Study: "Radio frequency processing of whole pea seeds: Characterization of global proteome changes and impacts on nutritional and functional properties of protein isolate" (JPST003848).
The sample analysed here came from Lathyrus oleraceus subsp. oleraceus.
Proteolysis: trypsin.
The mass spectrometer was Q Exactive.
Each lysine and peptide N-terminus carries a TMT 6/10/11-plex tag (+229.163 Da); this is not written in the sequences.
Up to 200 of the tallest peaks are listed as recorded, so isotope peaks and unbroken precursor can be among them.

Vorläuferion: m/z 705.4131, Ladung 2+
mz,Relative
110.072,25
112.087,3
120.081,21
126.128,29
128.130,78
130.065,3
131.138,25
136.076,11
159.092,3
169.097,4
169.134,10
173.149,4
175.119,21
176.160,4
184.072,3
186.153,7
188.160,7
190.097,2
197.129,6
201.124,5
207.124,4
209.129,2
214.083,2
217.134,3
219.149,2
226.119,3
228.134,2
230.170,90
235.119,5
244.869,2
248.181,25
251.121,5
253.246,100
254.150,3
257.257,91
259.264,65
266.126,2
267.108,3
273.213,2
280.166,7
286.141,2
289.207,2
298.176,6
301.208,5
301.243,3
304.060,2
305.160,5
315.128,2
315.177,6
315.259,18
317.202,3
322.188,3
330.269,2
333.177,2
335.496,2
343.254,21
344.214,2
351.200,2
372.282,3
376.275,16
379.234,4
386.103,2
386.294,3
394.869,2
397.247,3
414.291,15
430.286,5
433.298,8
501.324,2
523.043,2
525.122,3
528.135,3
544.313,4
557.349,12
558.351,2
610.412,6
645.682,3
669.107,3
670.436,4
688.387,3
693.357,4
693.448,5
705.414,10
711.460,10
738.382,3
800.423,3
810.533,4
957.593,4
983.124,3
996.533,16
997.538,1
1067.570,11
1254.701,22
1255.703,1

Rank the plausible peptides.
- LAPVTVFMFR, 99%

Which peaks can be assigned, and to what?
immonium R-NH3 (112.087), immonium F (120.081), reporter ion (126.128), reporter ion (128.130), reporter ion (131.138), y1 (175.119), cleaved tag (230.170), y2-NH3 (305.160), a1 (315.259), y2 (322.188), b1 (343.254), a2 (386.294), b2 (414.291), b4 (610.412), b5-H2O (693.448), p 2+ (705.414), b5 (711.460), b6 (810.533), b7 (957.593), y8 (996.533), y8 isotope (997.538), y9 (1067.570)

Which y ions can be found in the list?
y1, y2, y8 and y9.

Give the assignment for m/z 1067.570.
The m/z 1067.570 peak is y9, meaning the last 9 residues (APVTVFMFR), charge 1+.